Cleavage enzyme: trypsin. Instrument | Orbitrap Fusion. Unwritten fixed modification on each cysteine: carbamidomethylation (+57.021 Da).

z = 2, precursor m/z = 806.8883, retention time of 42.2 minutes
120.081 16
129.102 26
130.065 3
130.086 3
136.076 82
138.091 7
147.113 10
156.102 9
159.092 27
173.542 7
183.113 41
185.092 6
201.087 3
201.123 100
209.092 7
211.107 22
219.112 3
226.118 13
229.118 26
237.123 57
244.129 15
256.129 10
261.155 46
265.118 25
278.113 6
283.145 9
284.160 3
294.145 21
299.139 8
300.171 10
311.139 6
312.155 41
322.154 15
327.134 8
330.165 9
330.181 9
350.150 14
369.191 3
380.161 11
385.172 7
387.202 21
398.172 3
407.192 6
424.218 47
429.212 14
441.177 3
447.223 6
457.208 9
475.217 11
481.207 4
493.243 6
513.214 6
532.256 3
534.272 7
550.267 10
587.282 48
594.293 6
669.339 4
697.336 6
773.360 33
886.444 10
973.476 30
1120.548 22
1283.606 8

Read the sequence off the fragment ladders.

Converting the precursor at m/z 806.8883 (2+) to neutral mass gives 1611.762 Da.

y fragments, read from the C-terminus, starting with one water and one proton (19.018):
y1 147.113: +128.095 = K
y2 261.155: +114.042 = N
y3 424.218: +163.063 = Y
y4 587.282: +163.064 = Y
y5 773.360: +186.078 = W
y6 886.444: +113.084 = L/I
y7 973.476: +87.032 = S
y8 1120.548: +147.072 = F
y9 1283.606: +163.058 = Y
From the last y ion up to MH+: 329.16 = unidentified residues

b series read N-terminus first; origin at a proton (1.007):
b2 229.118: +228.111 = possibly D + L/I, or E + V, or M + P (order not shown)
b3 330.165: +101.047 = T

That gives {228.111}TYFSLWYYNK; these steps do not settle the rest. L stands for leucine or isoleucine, which have the same mass.

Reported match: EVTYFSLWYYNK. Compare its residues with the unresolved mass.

EV accounts for the 228.111 gap (calc. 228.111).
Total: 1611.761 Da calculated, 1611.762 Da from the precursor.

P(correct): 99%
Assigned peaks: 201.123 = a2, 136.076 = immonium Y, 237.123 = int TY-CO, 587.282 = y4, 424.218 = y3, 261.155 = y2, 312.155 = b3-H2O, 773.360 = y5, 973.476 = y7, 159.092 = immonium W, 229.118 = b2, 129.102 = y1-H2O, 265.118 = int TY, 211.107 = b2-H2O, 1120.548 = y8, 387.202 = int SLW, 120.081 = immonium F, 322.154 = int WY-CO, 244.129 = y2-NH3, 350.150 = int WY, 380.161 = int YFS-H2O, 475.217 = b4-H2O, 147.113 = y1, 300.171 = int LW, 886.444 = y6, 550.267 = int SLWY, 330.165 = b3, 283.145 = int YF-CO, 1283.606 = y9, 327.134 = int YY, 299.139 = int YY-CO, 534.272 = int FSLW, 278.113 = int YN, 311.139 = int YF, 407.192 = y3-NH3, 513.214 = int WYY, 398.172 = int YFS, 369.191 = int SLW-H2O, 441.177 = int YYN, 130.086 = y1-NH3